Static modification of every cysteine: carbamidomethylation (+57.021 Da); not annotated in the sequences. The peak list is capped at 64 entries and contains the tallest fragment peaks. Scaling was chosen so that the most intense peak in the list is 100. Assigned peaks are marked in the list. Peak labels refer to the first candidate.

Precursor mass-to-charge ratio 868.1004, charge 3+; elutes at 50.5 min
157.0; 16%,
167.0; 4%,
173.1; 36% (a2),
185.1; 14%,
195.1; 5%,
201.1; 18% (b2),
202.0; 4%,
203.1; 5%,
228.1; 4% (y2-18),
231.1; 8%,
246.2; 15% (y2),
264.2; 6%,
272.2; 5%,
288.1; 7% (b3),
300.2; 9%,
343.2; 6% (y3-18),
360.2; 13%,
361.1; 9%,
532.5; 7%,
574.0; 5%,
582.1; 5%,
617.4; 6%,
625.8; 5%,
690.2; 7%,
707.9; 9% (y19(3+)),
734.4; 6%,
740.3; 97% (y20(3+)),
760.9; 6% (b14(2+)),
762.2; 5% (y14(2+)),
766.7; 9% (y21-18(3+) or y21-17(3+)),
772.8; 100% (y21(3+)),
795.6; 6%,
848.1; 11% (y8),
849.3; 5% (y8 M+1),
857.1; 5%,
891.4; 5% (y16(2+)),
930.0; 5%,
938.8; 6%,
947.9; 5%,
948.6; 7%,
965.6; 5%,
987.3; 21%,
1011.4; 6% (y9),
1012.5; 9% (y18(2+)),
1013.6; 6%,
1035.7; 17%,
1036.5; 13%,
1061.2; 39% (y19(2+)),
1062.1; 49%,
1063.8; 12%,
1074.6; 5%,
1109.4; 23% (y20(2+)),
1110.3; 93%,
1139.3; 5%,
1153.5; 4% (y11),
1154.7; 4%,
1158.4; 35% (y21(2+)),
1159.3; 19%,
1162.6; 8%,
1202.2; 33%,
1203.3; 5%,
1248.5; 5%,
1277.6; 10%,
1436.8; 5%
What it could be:
- SLSPPPELEERDVAAYSASLEDVK (high, 99%)
Theoretical neutral mass: 2601.2810 Da; Precursor mass error: -0.6 ppm; Bond coverage: 12 of 23; Taxon: Homo sapiens; Order not shown by the fragments: S1-L2, E7-L8, R11-V13, S17-D22, V23-K24

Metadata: The study's record names Homo sapiens and Human coronavirus OC43. Sample details: strain: HEK293; material: cells. The proteins had been digested by trypsin. Fragmentation was carried out by HCD, with Orbitrap Fusion Lumos as the instrument. Fragment tolerance: 0.5 m/z.